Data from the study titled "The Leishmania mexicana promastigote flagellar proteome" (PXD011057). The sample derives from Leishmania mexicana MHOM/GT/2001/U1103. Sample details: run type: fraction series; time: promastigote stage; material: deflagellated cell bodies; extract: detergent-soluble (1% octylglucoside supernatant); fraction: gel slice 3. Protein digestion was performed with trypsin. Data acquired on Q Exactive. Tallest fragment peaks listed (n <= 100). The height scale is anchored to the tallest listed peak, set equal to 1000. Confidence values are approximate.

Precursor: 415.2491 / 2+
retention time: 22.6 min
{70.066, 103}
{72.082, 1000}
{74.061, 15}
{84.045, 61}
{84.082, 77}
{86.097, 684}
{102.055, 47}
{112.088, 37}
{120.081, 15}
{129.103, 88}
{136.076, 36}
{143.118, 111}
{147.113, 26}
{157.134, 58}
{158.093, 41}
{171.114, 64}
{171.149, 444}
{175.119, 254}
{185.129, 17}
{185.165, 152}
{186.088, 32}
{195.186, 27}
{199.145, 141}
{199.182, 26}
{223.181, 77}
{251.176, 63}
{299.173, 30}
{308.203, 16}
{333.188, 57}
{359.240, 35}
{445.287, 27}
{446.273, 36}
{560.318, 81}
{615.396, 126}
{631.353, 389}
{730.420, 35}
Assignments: 175.119 = y1 +R, 333.188 = y3 +AS, 446.273 = y4 +L, 560.318 = y5 +N, 631.353 = y6 +A, 730.420 = y7 +V, 199.145 = b2 +VV, 158.093 = y1-17, 171.149 = a2, 143.118 = VA-28 internal, 157.134 = LA-28 internal, 171.114 = VA internal, 185.129 = LA internal, 186.088 = AN internal, 299.173 = ANL internal, 72.082 = imm. V, 86.097 = imm. L/I, 112.088 = imm. R-17
Candidates, best first: {"VVANLASR": "99%"}
Formula: C35H64N12O11
Monoisotopic mass: 828.4818 Da
Mass error: +2.3 ppm
Share of listed intensity explained: 78%